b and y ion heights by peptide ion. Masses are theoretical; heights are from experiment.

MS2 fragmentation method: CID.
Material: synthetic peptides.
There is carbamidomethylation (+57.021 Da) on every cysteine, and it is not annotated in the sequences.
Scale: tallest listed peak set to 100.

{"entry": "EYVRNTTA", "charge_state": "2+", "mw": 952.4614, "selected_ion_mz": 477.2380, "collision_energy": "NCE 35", "peakList": [[191.103, 43, "y2"], [293.113, 13, "b2"], [382.190, 4, "b6 2+"], [392.182, 17, "b3"], [406.193, 39, "y4"], [412.717, 13, "y7 2+"], [432.714, 100, "b7 2+"], [562.294, 43, "y5"], [661.363, 26, "y6"], [662.326, 9, "b5"], [763.373, 13, "b6"], [824.426, 17, "y7"]]}

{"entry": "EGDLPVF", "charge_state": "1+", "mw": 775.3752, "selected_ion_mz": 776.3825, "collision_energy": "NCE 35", "peakList": [[265.155, 2, "y2"], [302.098, 2, "b3"], [362.207, 100, "y3"], [415.182, 4, "b4"], [475.292, 6, "y4"], [512.235, 6, "b5"], [611.304, 59, "b6"]]}

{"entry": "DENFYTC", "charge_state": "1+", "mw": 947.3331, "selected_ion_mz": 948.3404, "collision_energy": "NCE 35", "peakList": [[280.096, 3, "y2"], [359.120, 9, "b3"], [443.159, 30, "y3"], [506.188, 36, "b4"], [590.228, 11, "y4"], [669.251, 100, "b5"], [704.271, 11, "y5"], [770.299, 64, "b6"]]}

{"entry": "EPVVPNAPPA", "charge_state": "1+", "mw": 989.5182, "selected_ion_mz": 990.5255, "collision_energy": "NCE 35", "peakList": [[284.160, 15, "y3"], [355.198, 5, "y4"], [425.239, 3, "b4"], [566.293, 100, "y6"], [636.335, 2, "b6"], [665.362, 11, "y7"], [707.372, 74, "b7"], [764.430, 1, "y8"], [804.425, 3, "b8"], [901.478, 3, "b9"]]}

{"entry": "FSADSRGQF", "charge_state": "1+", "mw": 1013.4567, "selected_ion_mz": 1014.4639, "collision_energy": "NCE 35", "peakList": [[507.267, 1, "y4"], [594.299, 100, "y5"], [664.305, 12, "b6"], [709.326, 3, "y6"], [721.326, 3, "b7"], [780.363, 2, "y7"], [849.385, 10, "b8"], [867.396, 22, "y8"]]}

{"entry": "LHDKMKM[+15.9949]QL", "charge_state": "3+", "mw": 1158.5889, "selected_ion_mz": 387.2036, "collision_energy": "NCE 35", "peakList": [[132.102, 8, "y1"], [251.150, 20, "b2"], [260.160, 2, "y2"], [313.160, 3, "b5 2+"], [333.669, 3, "y5 2+"], [366.177, 100, "b3"], [377.207, 2, "b6 2+"], [397.717, 5, "y6 2+"], [450.725, 7, "b7 2+"], [455.230, 37, "y7 2+"], [494.272, 3, "b4"], [514.754, 39, "b8 2+"], [523.760, 89, "y8 2+"], [666.331, 1, "y5"]]}

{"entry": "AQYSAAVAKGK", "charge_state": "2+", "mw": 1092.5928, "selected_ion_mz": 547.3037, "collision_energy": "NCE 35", "peakList": [[200.103, 24, "b2"], [204.134, 5, "y2"], [322.708, 1, "y7 2+"], [332.229, 5, "y3"], [363.166, 11, "b3"], [403.266, 19, "y4"], [447.756, 32, "y9 2+"], [450.198, 3, "b4"], [474.251, 1, "b10 2+"], [502.335, 20, "y5"], [511.785, 9, "y10 2+"], [521.235, 8, "b5"], [573.372, 26, "y6"], [592.273, 3, "b6"], [644.409, 24, "y7"], [691.341, 7, "b7"], [731.441, 56, "y8"], [762.378, 5, "b8"], [890.473, 2, "b9"], [894.504, 100, "y9"], [947.495, 3, "b10"]]}

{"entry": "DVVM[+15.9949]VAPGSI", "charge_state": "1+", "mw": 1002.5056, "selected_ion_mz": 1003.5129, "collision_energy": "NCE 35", "peakList": [[373.208, 6, "y4"], [444.245, 12, "y5"], [461.206, 5, "b4"], [543.314, 2, "y6"], [560.275, 11, "b5"], [631.312, 100, "b6"], [690.349, 4, "y7"], [728.365, 2, "b7"], [785.386, 6, "b8"], [789.417, 3, "y8"], [872.418, 39, "b9"]]}